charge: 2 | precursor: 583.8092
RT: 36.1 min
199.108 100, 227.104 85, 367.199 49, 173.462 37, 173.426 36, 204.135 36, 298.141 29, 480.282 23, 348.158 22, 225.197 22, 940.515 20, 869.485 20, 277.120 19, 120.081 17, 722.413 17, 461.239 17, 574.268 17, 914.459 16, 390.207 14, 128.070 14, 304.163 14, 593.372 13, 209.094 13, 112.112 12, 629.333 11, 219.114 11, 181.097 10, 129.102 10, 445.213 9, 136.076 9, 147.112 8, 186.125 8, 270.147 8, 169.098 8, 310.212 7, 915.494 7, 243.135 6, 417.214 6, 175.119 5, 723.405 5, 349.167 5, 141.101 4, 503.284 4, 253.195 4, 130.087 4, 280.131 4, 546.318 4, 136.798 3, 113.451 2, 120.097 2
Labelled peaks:
ion	m/z
imm F	120.081
a1	128.070
y1-H2O	129.102
y1-NH3	130.087
imm Y	136.076
y1	147.112
y2-H2O	186.125
a2	199.108
y2	204.135
b2-H2O	209.094
AF internal	219.114
b2	227.104
EI internal	243.135
a3	270.147
FE internal	277.120
b3-H2O	280.131
b3	298.141
AFE internal	348.158
y3	367.199
FEI internal	390.207
a4	417.214
b4	445.213
AFEI internal	461.239
y4	480.282
y5	593.372
y6	722.413
y7	869.485
y8	940.515
Match: (+26.02)-EAAFEILYGK
ID confidence: 80%
Precursor neutral mass: 1165.604 Da

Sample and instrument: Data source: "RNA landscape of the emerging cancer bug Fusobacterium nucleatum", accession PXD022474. In terms of species, the sample is from Fusobacterium nucleatum subsp. nucleatum ATCC 23726. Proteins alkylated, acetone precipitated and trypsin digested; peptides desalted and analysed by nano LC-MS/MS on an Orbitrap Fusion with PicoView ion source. Recorded for this sample: strain: ATCC 23726. Proteins were subjected to digestion with trypsin. Run on Orbitrap Fusion, fragmented with HCD.